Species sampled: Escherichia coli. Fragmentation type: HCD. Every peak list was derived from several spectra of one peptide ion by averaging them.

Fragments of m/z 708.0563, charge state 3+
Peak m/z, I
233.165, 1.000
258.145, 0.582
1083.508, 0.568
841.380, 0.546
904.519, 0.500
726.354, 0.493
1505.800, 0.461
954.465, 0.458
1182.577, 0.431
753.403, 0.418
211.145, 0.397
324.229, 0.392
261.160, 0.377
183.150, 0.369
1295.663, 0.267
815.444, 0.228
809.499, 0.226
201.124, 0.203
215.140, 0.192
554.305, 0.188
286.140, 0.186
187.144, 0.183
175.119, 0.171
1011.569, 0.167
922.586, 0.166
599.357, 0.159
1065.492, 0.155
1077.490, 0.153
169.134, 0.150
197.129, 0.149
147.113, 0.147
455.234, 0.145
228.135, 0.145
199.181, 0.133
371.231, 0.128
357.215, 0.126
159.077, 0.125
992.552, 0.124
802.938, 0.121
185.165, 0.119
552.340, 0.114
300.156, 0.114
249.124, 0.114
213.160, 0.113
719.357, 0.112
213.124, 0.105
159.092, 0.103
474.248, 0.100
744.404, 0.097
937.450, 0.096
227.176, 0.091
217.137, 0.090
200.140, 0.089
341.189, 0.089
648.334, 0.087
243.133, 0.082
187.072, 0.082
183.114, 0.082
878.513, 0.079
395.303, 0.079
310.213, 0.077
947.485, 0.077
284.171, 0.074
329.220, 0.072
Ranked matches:
1. LFTGVVPILVELDGDVNGHK (confidence 99%)
Modifications: none
Chemical formula: C97H156N24O29
Matched intensity: 75%
Cleavages seen: 13 of 19
Order taken from the database: L1-F2, T3-V5, P7-I8, G14-D15, N17-G18
Peak labels: 147.113 [y1] | 159.077 [int. TG] | 169.134 [int. VP-CO] | 183.150 [int. PI-CO] | 185.165 [int. LV-CO] | 197.129 [int. VP] | 199.181 [int. IL-CO] | 211.145 [int. PI] | 213.160 [int. LV] | 215.140 [int. EL-CO] | 227.176 [int. IL] | 233.165 [a2] | 243.133 [int. EL] | 249.124 [int. FT] | 258.145 [int. TGV] | 261.160 [b2] | 284.171 [y2] | 286.140 [int. LDG] | 310.213 [int. VPI] | 324.229 [int. PIL] | 357.215 [int. TGVV] | 455.234 [y4] | 552.340 [int. PILVE] | 554.305 [y5] | 599.357 [b6-H2O] | 648.334 [y12^2] | 726.354 [y7] | 744.404 [y14-H2O^2] | 753.403 [y14^2] | 802.938 [y15^2] | 809.499 [b8-H2O] | 841.380 [y8] | 922.586 [b9-H2O] | 954.465 [y9] | 1065.492 [y10-H2O] | 1083.508 [y10] | 1182.577 [y11] | 1295.663 [y12] | 1505.800 [y14]